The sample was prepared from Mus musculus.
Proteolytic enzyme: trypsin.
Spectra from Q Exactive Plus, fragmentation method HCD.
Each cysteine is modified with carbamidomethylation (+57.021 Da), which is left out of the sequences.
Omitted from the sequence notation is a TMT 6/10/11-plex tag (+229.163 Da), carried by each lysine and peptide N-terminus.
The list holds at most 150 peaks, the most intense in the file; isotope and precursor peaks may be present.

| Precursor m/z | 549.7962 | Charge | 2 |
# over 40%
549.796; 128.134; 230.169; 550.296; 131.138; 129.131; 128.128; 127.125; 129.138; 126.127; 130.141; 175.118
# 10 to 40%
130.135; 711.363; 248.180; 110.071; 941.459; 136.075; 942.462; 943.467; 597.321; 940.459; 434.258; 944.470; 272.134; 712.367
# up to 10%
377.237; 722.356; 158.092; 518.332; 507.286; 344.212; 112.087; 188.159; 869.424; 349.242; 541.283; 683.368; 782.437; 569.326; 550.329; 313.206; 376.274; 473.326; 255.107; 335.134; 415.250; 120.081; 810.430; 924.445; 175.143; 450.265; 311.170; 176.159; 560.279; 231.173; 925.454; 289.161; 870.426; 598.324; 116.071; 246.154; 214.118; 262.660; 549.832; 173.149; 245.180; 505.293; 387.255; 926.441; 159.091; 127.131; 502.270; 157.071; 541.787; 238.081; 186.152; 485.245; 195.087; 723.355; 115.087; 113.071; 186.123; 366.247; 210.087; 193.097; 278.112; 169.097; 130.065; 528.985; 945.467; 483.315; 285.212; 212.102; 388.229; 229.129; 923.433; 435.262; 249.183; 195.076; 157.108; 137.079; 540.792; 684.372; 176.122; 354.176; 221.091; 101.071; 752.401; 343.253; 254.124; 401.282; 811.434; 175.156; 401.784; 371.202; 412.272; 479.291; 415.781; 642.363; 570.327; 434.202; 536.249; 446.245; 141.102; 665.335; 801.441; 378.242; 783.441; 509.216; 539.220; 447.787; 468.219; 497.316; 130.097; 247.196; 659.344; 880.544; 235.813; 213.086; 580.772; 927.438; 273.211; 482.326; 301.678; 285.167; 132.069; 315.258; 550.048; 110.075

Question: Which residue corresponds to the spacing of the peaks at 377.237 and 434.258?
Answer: For a gap of 57.021, the match is glycine (G), with residue mass 57.021.

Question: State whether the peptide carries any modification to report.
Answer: None.

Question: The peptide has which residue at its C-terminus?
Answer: Arginine (R)

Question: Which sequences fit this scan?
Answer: FGYNVNR (99%)

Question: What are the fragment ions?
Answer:
- immonium R-NH3, 112.087
- immonium F, 120.081
- reporter, 126.127
- reporter, 127.125
- reporter, 127.131
- reporter, 128.128
- reporter, 128.134
- reporter, 129.131
- reporter, 129.138
- reporter, 130.135
- reporter, 130.141
- reporter, 131.138
- immonium Y, 136.075
- immonium Y 13C, 137.079
- y1-H2O, 157.108
- y1-NH3, 158.092
- y1, 175.118
- y1 13C, 176.122
- whole tag, 230.169
- whole tag 13C, 231.173
- y2-NH3, 272.134
- y2, 289.161
- internal-GYN, 335.134
- a1, 349.242
- y3-NH3, 371.202
- b1, 377.237
- b1 13C, 378.242
- y3, 388.229
- internal-GYNV, 434.202
- b2, 434.258
- b2 13C, 435.262
- y4-NH3, 485.245
- y4, 502.270
- prec-H2O 2+, 540.792
- prec-NH3 2+, 541.283
- prec-NH3 2+ 13C, 541.787
- prec 2+, 549.796
- prec 2+ 13C, 550.296
- a3, 569.326
- a3 13C, 570.327
- b3, 597.321
- b3 13C, 598.324
- y5, 665.335
- a4, 683.368
- a4 13C, 684.372
- b4, 711.363
- b4 13C, 712.367
- y6, 722.356
- y6 13C, 723.355
- a5, 782.437
- a5 13C, 783.441
- b5, 810.430
- b5 13C, 811.434

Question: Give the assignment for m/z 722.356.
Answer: That peak, m/z 722.356, is y6: the last 6 residues (GYNVNR), charge 1+.

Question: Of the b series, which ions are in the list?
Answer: b1, b2, b3, b4 and b5.

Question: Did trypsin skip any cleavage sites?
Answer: Zero missed sites.

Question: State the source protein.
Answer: Nucleolar protein 16 (Nop16, Q9CPT5), residues 13 to 19.